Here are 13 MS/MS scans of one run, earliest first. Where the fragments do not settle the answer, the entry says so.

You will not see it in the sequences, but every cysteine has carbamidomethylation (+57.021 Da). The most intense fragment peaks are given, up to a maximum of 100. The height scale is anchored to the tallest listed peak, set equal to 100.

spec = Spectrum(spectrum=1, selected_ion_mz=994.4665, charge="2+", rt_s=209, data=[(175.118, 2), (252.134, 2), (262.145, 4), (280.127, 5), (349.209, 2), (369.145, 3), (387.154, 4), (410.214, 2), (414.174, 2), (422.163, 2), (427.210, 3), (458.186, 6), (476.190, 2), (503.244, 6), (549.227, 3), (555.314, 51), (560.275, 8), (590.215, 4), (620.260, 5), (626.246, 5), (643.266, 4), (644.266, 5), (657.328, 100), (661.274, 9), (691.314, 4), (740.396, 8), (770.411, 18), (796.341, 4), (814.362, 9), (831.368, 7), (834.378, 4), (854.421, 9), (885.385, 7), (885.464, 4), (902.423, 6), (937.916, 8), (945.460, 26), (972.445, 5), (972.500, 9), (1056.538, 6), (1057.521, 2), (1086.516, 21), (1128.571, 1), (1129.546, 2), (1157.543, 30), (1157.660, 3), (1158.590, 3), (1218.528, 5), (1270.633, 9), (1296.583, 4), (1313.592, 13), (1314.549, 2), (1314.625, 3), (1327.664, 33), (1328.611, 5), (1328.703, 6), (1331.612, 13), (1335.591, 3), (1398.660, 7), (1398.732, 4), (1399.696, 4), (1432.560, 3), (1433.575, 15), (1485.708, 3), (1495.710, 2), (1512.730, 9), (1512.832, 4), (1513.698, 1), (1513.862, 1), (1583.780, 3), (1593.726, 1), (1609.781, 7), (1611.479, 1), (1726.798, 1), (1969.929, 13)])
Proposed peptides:
1. DSTTANAGLANSDLPGPGSSR, 99%
Precursor mass error: -2.9 ppm
Cleavages seen: 12 of 20
Precursor neutral mass: 1986.918 Da
Order not shown by the fragments: D1-T4, N6-A7, N11-D13, P17-S19
Annotated peaks:
mz,ion
657.33,y7
1327.66,y14
1157.54,y12
1086.52,y11
770.41,y8
1313.59,b14-H2O
1331.61,b14
661.27,b7
814.36,b9-NH3
1512.73,y16
1270.63,y13
560.28,y6
885.39,b10-NH3
831.37,b9
902.42,b10
458.19,b5-H2O
1218.53,b13
387.15,b4-H2O
643.27,b7-H2O
1485.71,b16
1583.78,y17
476.19,b5
1495.71,y16-NH3
175.12,y1
252.13,PGP internal
1726.80,b19

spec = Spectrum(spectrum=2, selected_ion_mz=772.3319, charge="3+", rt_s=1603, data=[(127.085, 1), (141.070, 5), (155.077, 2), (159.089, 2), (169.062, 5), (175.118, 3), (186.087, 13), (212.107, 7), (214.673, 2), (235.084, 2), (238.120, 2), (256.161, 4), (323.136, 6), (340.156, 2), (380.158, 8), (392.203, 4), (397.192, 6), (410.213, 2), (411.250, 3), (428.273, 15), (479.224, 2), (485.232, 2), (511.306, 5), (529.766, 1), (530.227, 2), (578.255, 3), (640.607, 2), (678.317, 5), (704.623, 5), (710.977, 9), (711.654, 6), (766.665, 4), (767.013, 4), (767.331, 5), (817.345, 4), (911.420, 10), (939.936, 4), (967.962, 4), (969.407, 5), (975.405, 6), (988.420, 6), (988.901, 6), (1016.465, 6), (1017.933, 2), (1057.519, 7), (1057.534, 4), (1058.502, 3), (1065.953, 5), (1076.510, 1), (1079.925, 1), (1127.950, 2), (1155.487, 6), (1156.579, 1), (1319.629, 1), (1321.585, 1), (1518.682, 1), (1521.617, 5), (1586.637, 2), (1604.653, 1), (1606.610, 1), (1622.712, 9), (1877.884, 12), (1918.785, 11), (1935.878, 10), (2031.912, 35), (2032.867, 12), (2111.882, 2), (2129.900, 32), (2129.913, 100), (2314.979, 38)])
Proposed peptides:
1. ANPGGPTSSEFDWSTGDT(+79.97)PRR, 98%
Precursor mass error: +3.8 ppm
Cleavages seen: 9 of 20
Precursor neutral mass: 2313.974 Da
Order not shown by the fragments: A1-N2, P6-S8, S9-D12, S14-T18, P19-R20
Annotated peaks:
mz,ion
2314.98,parent
2031.91,y19-H3PO4
2129.90,y19
428.27,y3
186.09,b2
2032.87,y18
1918.79,y16
1622.71,y14-H3PO4
380.16,b5-NH3
1057.52,y9-H3PO4
988.42,y17++
1016.47,y19-H3PO4++
323.14,b4-NH3
1155.49,y9
511.31,y4-H3PO4
169.06,b2-NH3
969.41,y8
766.67,parent-NH3+++
256.16,y4-H3PO4++
817.35,y13++
578.26,y9++
411.25,y3-NH3
175.12,y1
2111.88,y19-H2O
340.16,b4
1319.63,y11-H3PO4

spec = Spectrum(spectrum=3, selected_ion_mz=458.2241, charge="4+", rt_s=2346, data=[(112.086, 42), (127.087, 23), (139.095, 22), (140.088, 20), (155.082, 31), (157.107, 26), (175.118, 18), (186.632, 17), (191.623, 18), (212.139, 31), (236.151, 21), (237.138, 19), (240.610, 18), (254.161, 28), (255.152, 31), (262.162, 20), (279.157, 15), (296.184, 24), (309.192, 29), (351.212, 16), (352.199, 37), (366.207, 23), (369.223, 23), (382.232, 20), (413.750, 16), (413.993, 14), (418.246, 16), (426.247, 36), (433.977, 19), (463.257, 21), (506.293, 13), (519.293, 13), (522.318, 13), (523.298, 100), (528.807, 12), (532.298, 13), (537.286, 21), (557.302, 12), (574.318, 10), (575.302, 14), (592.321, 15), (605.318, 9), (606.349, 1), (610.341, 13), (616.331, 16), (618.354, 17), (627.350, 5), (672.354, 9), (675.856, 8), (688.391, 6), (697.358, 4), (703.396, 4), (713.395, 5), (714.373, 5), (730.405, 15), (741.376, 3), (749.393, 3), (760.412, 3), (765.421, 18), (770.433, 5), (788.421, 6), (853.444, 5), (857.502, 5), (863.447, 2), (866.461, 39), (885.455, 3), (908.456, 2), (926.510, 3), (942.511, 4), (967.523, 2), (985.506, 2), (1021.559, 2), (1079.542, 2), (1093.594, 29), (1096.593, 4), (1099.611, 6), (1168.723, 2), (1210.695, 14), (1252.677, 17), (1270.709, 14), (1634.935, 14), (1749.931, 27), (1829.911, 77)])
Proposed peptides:
1. RPPPPASPTVPLT(+79.97)PS(+79.97)R, 45%
2. RPPPPASPT(+79.97)VPLT(+79.97)PSR, 25%
3. RPPPPAS(+79.97)PT(+79.97)VPLTPSR, 5%
4. anything else, 25%
Precursor neutral mass: 1828.867 Da
Annotated peaks (top candidate):
mz,ion
112.09,imm R-NH3
352.20,b7++
254.16,b2
157.11,y1-H2O
236.15,b2-H2O
237.14,b2-NH3
175.12,y1
351.21,b3
1210.70,b12
703.40,b7

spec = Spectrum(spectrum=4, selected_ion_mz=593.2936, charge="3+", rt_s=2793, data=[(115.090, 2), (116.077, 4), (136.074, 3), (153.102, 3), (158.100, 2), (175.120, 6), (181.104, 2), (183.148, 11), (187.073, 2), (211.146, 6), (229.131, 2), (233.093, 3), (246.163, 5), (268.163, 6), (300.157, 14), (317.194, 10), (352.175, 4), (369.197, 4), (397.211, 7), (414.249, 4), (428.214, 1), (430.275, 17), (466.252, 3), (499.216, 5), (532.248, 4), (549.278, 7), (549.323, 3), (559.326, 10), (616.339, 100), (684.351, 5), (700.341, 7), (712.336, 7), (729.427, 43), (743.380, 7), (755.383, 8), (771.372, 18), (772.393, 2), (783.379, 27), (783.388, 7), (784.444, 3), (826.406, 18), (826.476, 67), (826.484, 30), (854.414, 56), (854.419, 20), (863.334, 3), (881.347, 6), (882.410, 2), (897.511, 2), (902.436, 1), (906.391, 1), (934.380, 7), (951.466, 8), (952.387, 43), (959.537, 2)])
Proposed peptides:
1. T(+79.97)PPRDYAAPLGELAAR, 99%
Precursor mass error: +1.7 ppm
Cleavages seen: 8 of 15
Precursor neutral mass: 1776.859 Da
Order not shown by the fragments: T1-A7
Annotated peaks:
mz,ion
616.34,y6
826.48,y8
854.41,b8-H3PO4
952.39,b8
729.43,y7
783.38,b7-H3PO4
430.28,y4
300.16,y6-NH3++
183.15,PL-CO internal
559.33,y5
317.19,y3
951.47,b9-H3PO4
700.34,PPRDYA internal
549.28,b5-H3PO4
934.38,b8-H2O
712.34,b6-H3PO4
211.15,PL internal
175.12,y1
268.16,PLG internal
881.35,b7
532.25,PRDY internal
136.07,imm Y
863.33,b7-H2O
229.13,y2-NH3
897.51,y9

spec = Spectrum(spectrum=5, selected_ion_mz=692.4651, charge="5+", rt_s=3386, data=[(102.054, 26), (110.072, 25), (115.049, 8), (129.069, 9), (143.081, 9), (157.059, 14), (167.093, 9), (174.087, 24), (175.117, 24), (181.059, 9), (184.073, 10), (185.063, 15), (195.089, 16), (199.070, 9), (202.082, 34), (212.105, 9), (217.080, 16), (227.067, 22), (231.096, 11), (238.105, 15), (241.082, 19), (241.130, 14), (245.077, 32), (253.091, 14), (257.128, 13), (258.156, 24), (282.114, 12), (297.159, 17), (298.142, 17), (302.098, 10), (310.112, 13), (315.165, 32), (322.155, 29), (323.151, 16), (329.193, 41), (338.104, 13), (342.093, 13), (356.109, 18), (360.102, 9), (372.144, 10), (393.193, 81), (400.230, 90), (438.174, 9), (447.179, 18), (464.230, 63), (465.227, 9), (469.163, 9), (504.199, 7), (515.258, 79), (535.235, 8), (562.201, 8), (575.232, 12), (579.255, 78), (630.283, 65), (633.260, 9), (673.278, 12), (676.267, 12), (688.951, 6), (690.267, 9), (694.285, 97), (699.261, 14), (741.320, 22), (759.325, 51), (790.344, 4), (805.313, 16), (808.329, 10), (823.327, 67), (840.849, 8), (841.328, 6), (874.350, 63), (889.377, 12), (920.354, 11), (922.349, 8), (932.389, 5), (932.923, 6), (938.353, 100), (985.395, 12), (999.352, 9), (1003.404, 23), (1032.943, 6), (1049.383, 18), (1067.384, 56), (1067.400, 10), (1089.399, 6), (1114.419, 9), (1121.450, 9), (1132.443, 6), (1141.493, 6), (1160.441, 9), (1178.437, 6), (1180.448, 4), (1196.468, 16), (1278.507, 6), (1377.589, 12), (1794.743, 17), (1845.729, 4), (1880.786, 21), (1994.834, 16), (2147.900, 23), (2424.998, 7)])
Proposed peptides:
1. NSIAGHGHDHDHGQDTGGS(+79.97)NSTEEDEDDAAM(+15.99)R, 30%
2. NSIAGHGHDHDHGQDTGGSNS(+79.97)TEEDEDDAAM(+15.99)R, 30%
3. NSIAGHGHDHDHGQDTGGSNST(+79.97)EEDEDDAAM(+15.99)R, 15%
4. NSIAGHGHDHDHGQDT(+79.97)GGSNSTEEDEDDAAM(+15.99)R, 10%
Precursor neutral mass: 3457.289 Da
Annotated peaks (top candidate):
mz,ion
938.35,y8
694.29,y6
400.23,y4-CH4SO
393.19,y3
515.26,y5-CH4SO
579.26,y5
823.33,y7
630.28,y6-CH4SO
464.23,y4
874.35,y8-CH4SO
759.33,y7-CH4SO
329.19,y3-CH4SO
202.08,b2
315.17,b3
322.16,y2
102.05,imm E
110.07,imm H
174.09,a2
175.12,y1
258.16,y2-CH4SO
1003.40,y9-CH4SO
1049.38,y9-H2O
298.14,b3-NH3
297.16,b3-H2O
805.31,y7-H2O
1196.47,b23++
342.09,DED-H2O internal
889.38,b9
676.27,y6-H2O
920.35,y8-H2O
184.07,b2-H2O
1067.40,y9
302.10,DDA internal
438.17,DHGQ internal
360.10,DED internal
922.35,b26+++
1132.44,y10-CH4SO
1178.44,y10-H2O
841.33,y16-H3PO4++
1141.49,b11

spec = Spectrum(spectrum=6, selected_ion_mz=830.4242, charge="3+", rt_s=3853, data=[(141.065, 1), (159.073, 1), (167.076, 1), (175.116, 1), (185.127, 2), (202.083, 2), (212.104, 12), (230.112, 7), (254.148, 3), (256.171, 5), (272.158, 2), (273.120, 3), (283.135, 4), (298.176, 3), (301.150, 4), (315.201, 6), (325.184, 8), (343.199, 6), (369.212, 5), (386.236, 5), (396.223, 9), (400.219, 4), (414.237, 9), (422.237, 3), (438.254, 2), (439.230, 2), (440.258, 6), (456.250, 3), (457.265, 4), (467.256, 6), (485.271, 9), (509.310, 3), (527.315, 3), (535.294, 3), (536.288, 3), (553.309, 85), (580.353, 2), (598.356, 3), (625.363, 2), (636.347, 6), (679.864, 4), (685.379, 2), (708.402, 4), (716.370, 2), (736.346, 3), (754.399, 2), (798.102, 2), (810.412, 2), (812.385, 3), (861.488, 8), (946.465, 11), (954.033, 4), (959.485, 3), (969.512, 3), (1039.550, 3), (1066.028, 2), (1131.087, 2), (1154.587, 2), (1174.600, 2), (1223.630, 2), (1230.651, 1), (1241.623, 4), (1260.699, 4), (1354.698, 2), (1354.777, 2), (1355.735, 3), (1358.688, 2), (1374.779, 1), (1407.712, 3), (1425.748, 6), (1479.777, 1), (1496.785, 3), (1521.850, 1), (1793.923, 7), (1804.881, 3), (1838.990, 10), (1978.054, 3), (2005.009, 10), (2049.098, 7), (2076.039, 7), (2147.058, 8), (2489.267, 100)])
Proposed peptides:
1. ASALAALSNAFNPSSKPKT(+79.97)PPPSR, 90%
2. ASALAALSNAFNPSS(+79.97)KPKTPPPSR, 5%
Precursor mass error: +1.3 ppm
Cleavages seen: 14 of 23
Precursor neutral mass: 2488.251 Da
Order not shown by the fragments: A1-A3, N9-A10, F11-N12, P13-S14, S15-K16, P17-T19, P22-S23
Annotated peaks (top candidate):
mz,ion
2489.27,parent
553.31,y5
212.10,b3-H2O
946.47,y17++
1838.99,b19-H3PO4
2005.01,y18
396.22,b5-H2O
485.27,b6
414.24,b5
2147.06,y20
325.18,b4-H2O
861.49,y8-H3PO4
2076.04,y19
2049.10,y20-H3PO4
1793.92,y17-H3PO4
230.11,b3
467.26,b6-H2O
636.35,y6-H3PO4
343.20,b4
315.20,a4
1260.70,y12-H3PO4
400.22,PSSK internal
598.36,b7
1804.88,y16
1978.05,y19-H3PO4
959.49,y8
535.29,y5-H2O
273.12,SNA internal
536.29,y5-NH3
456.25,y4
438.25,y4-H2O
580.35,b7-H2O
439.23,y4-NH3
685.38,b8
810.41,y14++
1358.69,y12
185.13,AL internal
625.36,PSSKPK internal
202.08,SN internal
1066.03,b21++
1174.60,y10
141.07,b2-H2O
175.12,y1

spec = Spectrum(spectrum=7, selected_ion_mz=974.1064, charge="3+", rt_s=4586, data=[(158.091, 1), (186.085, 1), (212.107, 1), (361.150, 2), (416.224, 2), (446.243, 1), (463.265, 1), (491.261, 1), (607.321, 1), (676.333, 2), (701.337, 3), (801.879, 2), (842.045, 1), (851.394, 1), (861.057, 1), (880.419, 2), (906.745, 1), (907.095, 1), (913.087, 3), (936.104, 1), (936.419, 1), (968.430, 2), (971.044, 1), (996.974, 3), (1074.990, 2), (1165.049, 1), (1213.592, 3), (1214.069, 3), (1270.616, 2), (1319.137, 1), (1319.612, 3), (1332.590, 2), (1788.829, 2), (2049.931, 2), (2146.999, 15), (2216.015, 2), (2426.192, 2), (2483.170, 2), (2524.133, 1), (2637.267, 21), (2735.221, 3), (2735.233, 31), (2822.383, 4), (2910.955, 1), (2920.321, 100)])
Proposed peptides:
1. NAPGGPLS(+79.97)PGGFSVNRPGTGGMMPGM(+15.99)PGAR, 65%
2. NAPGGPLS(+79.97)PGGFSVNRPGTGGMMPGMP(+15.99)GAR, 15%
3. anything else, 20%
Precursor neutral mass: 2919.297 Da
Annotated peaks (top candidate):
mz,ion
2920.32,parent
2637.27,y28-H3PO4
2147.00,y22
1319.61,y27++
701.34,y7
2735.22,y28
996.97,y20++
1213.59,y25-H3PO4++
2216.02,y23-H3PO4
2049.93,y21
968.43,parent-NH3+++
1270.62,y27-H3PO4++
676.33,b8-H3PO4
1788.83,y18
1332.59,y14
801.88,y16++
2426.19,y25-H3PO4
2483.17,y26-H3PO4
1165.05,y24-H3PO4++
1319.14,y28-H3PO4++
186.09,b2
607.32,b7
2524.13,y25
851.39,y17++
158.09,a2

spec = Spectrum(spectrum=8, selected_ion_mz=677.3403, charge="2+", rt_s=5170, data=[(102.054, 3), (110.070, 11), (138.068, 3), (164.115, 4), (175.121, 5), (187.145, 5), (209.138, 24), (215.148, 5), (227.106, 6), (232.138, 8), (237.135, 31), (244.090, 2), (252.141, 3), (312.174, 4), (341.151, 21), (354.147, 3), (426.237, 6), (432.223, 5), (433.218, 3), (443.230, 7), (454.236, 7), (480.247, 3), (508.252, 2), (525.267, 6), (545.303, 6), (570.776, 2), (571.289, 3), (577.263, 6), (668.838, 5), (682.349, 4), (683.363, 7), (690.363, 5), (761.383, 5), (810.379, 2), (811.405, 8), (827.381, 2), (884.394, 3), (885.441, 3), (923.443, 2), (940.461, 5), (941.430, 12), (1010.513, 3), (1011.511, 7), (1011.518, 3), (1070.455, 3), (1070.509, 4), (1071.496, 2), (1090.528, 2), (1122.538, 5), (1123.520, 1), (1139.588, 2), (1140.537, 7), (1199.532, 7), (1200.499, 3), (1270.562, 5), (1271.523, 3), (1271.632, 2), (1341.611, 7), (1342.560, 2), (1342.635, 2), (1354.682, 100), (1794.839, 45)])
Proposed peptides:
1. TLEAQEHLAEGR, 90%
Precursor mass error: -1.8 ppm
Cleavages seen: 6 of 11
Precursor neutral mass: 1352.666 Da
Order not shown by the fragments: T1-E3, A4-Q5, E6-H7, A9-E10
Annotated peaks:
mz,ion
110.07,imm H
811.41,y7
232.14,y2
525.27,b5-H2O
545.30,y5
187.15,a2
1122.54,b10
432.22,y4
668.84,parent-NH3++
175.12,y1
1011.52,y9 13C
1010.51,y9
102.05,imm E

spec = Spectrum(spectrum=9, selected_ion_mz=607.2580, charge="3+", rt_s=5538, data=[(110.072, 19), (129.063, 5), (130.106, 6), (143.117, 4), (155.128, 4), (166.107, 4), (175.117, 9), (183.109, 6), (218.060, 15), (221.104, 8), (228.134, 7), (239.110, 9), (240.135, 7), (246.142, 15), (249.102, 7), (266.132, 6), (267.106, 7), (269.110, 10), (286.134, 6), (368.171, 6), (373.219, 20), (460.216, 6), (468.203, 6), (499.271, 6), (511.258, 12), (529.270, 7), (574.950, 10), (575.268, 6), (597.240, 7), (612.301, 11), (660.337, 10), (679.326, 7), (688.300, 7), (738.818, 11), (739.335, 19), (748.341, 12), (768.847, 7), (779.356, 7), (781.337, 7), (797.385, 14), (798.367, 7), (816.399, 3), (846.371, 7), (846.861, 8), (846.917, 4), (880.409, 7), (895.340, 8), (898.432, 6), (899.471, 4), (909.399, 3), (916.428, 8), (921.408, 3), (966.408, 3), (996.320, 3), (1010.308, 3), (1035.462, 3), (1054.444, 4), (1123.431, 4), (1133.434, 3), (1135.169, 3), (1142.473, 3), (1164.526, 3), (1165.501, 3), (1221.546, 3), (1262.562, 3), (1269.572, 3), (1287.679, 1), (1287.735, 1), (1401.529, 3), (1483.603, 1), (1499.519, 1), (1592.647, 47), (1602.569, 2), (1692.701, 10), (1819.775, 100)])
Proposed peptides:
1. GAVGCLEHTHMSS(+79.97)PTR, 70%
2. GAVGCLEHTHMS(+79.97)SPTR, 30%
Precursor neutral mass: 1818.752 Da
Annotated peaks (top candidate):
mz,ion
1592.65,y13
373.22,y3
110.07,imm H
797.39,y7-H3PO4
175.12,y1
895.34,y7
228.13,b3
529.27,y5-H3PO4
688.30,y11++
846.37,y14++
898.43,y8-H3PO4
129.06,b2
1035.46,y9-H3PO4
1133.43,y9
1164.53,y10-H3PO4
1262.56,b12-H2O

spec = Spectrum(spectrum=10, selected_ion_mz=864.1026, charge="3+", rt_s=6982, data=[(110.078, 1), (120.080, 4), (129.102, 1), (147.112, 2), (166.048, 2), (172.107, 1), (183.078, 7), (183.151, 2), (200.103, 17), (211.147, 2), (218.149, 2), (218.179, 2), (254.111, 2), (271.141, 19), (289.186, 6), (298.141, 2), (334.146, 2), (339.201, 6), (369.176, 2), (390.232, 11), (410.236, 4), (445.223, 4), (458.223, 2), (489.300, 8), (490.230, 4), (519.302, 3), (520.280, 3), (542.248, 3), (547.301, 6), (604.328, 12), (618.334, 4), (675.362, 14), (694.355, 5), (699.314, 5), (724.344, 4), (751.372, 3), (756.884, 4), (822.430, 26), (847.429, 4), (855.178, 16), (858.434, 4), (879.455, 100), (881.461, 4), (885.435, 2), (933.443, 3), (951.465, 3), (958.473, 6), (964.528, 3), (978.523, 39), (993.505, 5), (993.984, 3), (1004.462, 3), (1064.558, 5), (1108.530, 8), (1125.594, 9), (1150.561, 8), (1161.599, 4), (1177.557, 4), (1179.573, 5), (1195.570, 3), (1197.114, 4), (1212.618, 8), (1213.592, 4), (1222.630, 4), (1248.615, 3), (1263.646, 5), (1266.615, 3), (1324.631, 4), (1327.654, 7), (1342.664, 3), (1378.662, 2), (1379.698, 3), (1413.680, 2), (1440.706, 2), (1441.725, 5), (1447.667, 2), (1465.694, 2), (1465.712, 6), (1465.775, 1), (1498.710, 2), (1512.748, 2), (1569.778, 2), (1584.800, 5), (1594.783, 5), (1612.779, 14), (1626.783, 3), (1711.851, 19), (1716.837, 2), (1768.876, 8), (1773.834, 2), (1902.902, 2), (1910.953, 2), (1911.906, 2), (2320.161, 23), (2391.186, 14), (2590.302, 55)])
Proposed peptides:
1. AQAPIQAHFGELDSFVGFADVTAAK, 99%
Precursor mass error: -0.1 ppm
Cleavages seen: 19 of 24
Precursor neutral mass: 2589.286 Da
Order not shown by the fragments: A1-Q2, P4-A7, H8-F9
Annotated peaks:
mz,ion
879.46,y9
2590.30,parent
978.52,y10
822.43,y8
2320.16,y22
271.14,b3
1711.85,b16
200.10,b2
675.36,y7
2391.19,y23
1612.78,b15
604.33,y6
390.23,y4
1125.59,y11
1150.56,b11
489.30,y5
1768.88,b17
1212.62,y12
183.08,b2-NH3
1327.65,y13
339.20,PIQ internal
1465.71,b14
958.47,b18++
547.30,PIQAH internal
289.19,y3
1594.78,b15-H2O
1263.65,b12
120.08,imm F
1213.59,b24-H2O++
724.34,b14-H2O++
858.43,parent-NH3+++
847.43,b16-H2O++
410.24,QAPI internal
993.98,b19++
1626.78,y16
1378.66,b13
254.11,b3-NH3
218.15,y2
1569.78,y15
1910.95,y18
147.11,y1
129.10,y1-H2O
172.11,a2

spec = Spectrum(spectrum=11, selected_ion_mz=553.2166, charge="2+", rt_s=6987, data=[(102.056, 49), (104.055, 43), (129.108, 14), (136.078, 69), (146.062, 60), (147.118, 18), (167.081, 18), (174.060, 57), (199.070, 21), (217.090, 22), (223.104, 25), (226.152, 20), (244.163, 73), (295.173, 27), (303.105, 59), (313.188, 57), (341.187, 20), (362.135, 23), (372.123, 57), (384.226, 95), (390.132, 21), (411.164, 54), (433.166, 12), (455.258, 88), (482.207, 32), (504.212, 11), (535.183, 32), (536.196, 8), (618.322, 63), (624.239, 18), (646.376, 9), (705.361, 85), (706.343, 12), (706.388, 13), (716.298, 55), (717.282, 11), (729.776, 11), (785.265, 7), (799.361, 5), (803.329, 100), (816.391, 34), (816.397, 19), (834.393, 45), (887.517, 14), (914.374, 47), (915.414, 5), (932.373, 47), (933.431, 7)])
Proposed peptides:
1. (+42.01)-MESYAAS(+79.97)PK, 99%
Precursor mass error: -1.1 ppm
Cleavages seen: 6 of 8
Precursor neutral mass: 1104.419 Da
Order not shown by the fragments: Y4-A5, P8-K9
Annotated peaks:
mz,ion
803.33,y7
384.23,y4-H3PO4
455.26,y5-H3PO4
705.36,y7-H3PO4
244.16,y2
136.08,imm Y
618.32,y6-H3PO4
146.06,a1
303.11,b2
372.12,b3-H2O
313.19,y3-H3PO4
174.06,b1
716.30,y6
411.16,y3
102.06,imm E
932.37,y8
914.37,y8-H2O
834.39,y8-H3PO4
104.06,imm M
482.21,y4
535.18,b4-H2O
362.14,a3
390.13,b3
624.24,b5

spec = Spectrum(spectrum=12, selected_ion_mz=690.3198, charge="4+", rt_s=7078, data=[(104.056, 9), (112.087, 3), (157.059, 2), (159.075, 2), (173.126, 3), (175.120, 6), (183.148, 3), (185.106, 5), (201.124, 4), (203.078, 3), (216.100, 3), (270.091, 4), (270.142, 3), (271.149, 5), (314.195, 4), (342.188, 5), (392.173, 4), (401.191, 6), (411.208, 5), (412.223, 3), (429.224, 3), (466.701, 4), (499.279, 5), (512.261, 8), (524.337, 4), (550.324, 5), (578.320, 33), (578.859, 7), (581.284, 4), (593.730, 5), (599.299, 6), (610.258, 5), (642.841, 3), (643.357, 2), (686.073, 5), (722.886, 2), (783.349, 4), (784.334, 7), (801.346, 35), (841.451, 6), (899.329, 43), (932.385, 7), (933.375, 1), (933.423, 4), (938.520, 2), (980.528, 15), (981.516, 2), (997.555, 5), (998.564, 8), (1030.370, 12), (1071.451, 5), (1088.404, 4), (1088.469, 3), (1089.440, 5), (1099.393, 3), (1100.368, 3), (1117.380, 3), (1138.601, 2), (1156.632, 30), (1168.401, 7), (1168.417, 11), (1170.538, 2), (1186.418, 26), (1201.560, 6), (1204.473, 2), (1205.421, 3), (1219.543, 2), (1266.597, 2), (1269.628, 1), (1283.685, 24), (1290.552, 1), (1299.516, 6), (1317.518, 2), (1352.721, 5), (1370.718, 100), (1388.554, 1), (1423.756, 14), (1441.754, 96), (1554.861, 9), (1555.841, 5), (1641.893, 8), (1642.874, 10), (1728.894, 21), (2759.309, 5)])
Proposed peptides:
1. RNASTS(+79.97)SDMSSLASQGTPSNSAPLRR, 40%
2. RNAST(+79.97)SSDMSSLASQGTPSNSAPLRR, 40%
3. RNASTSS(+79.97)DMSSLASQGTPSNSAPLRR, 10%
4. RNAS(+79.97)TSSDMSSLASQGTPSNSAPLRR, 10%
Precursor neutral mass: 2757.250 Da
Annotated peaks (top candidate):
mz,ion
1370.72,y13
1441.75,y14
899.33,b8
801.35,b8-H3PO4
578.32,y11++
1186.42,b11-H2O
1283.69,y12
1728.89,y17
980.53,y9-NH3
1423.76,y14-H2O
1030.37,b9
1554.86,y15
512.26,b5-H2O
1641.89,y16
932.39,b9-H3PO4
1299.52,b12-H2O
599.30,b6-H3PO4
175.12,y1
499.28,y9++
686.07,parent-NH3++++
1352.72,y13-H2O
997.56,y9
271.15,b2
411.21,b4-H2O
342.19,b3
314.20,a3
466.70,b9-H3PO4++
201.12,SL internal
524.34,y4-NH3
216.10,SQ internal
112.09,imm R-NH3
429.22,b4
1100.37,b10-NH3
1117.38,b10
1099.39,b10-H2O
159.08,AS internal
1138.60,y11-NH3
1317.52,b12
1219.54,b12-H3PO4
1388.55,b13
1290.55,b13-H3PO4

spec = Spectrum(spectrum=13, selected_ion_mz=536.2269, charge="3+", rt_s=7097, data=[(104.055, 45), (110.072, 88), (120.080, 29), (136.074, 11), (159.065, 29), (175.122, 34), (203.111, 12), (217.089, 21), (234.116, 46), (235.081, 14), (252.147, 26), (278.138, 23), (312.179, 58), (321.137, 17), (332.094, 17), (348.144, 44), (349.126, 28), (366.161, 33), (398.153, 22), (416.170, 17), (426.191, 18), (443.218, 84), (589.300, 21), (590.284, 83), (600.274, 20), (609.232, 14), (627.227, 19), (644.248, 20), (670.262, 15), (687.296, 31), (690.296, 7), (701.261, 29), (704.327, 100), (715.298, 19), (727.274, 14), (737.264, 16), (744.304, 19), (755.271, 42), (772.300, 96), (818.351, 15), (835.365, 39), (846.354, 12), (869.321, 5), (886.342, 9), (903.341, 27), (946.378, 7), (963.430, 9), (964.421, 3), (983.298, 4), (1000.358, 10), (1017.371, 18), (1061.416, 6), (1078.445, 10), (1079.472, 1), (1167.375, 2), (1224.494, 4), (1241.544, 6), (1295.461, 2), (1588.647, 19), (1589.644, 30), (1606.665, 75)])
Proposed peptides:
1. NNHYDGAMNFMHR, 99%
Precursor mass error: +1.5 ppm
Cleavages seen: 9 of 12
Precursor neutral mass: 1605.659 Da
Order not shown by the fragments: N1-Y4
Annotated peaks:
mz,ion
704.33,y5
772.30,b7
110.07,imm H
443.22,y3
590.28,y4
1606.67,parent
312.18,y2
104.06,imm M
348.14,b3-H2O
755.27,b7-NH3
835.37,y6
175.12,y1
687.30,y5-NH3
701.26,b6
120.08,imm F
349.13,b3-NH3
903.34,b8
644.25,b5
744.30,a7
627.23,b5-NH3
426.19,y3-NH3
1017.37,b9
818.35,y6-NH3
136.07,imm Y
1000.36,b9-NH3
1078.45,y9
963.43,y8
1061.42,y9-NH3
1224.49,y10-NH3

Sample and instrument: The sample: organism: Hordeum vulgare; material: seed embryo; extract: phosphopeptide enrichment (HAMMOC). Proteolysis: trypsin. Spectra from TripleTOF 5600.